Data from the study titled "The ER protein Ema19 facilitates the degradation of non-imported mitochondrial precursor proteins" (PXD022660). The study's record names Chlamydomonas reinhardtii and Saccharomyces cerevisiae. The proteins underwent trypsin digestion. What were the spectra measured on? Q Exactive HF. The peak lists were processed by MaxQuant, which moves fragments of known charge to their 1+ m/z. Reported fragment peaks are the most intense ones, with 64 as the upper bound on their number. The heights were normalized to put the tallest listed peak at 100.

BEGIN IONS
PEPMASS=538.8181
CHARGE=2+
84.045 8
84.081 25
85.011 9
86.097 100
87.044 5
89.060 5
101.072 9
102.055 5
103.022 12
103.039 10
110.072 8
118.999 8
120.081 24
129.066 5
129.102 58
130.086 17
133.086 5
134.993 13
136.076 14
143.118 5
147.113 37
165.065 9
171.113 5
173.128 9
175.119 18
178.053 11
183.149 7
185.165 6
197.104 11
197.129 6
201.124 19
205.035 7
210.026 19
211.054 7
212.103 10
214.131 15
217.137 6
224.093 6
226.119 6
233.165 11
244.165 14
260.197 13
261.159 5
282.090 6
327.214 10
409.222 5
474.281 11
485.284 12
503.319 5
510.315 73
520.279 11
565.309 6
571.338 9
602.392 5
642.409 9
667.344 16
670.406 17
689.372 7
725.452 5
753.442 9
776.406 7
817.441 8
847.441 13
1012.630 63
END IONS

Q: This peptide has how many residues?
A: 9 residues.

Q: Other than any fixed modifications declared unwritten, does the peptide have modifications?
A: Yes, list oxidation on M7.

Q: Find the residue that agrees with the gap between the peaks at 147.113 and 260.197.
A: Observed difference: 113.084. Matching residue: leucine or isoleucine (L/I). Residue mass: 113.084.

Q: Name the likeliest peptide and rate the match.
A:
- RIGFPVM[Oxidation]IK, probability 99%

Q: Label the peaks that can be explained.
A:
m/z 84.081: immonium K-17
m/z 86.097: immonium L/I
m/z 120.081: immonium F
m/z 129.102: y1-18
m/z 130.086: y1-17
m/z 147.113: y1
m/z 260.197: y2
m/z 327.214: b3
m/z 409.222: b7^2
m/z 474.281: b4
m/z 571.338: b5
m/z 642.409: a6
m/z 670.406: b6
m/z 753.442: b7-64
m/z 817.441: b7